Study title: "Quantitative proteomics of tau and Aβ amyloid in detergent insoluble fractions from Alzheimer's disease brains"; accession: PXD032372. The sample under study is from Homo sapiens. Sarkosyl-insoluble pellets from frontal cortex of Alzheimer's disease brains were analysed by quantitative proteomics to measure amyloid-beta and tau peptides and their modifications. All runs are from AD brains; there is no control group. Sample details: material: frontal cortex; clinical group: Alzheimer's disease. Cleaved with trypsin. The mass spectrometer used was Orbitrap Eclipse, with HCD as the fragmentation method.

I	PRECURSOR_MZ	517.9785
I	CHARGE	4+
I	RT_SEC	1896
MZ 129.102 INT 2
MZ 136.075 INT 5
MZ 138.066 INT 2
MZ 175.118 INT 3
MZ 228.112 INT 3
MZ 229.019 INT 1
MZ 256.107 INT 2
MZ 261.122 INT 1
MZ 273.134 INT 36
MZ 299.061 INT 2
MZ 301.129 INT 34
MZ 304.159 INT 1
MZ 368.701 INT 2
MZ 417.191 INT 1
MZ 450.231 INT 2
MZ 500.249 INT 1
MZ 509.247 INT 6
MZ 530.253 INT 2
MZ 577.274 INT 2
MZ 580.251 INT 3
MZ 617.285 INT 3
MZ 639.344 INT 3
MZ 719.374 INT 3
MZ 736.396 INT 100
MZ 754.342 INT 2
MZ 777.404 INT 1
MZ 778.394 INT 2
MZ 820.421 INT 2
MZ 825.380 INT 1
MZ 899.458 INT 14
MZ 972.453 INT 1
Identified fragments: y1 (175.118), y2 (304.159), y4 (530.253), y5 (617.285), y6 (754.342), y7 (825.380), y8 (972.453), b3 (417.191), b4 (580.251), Y immonium (136.075)
Interpretation: KC(cam)QYVGNC(cam)SFAHSPEER
Assignment confidence: fairly confident
Calculated monoisotopic mass: 2067.8891 Da
Precursor error: -2.0 ppm
Intensity explained: 9%
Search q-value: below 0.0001
Order taken from the database: K1-Q3, V5-S9, P14-E15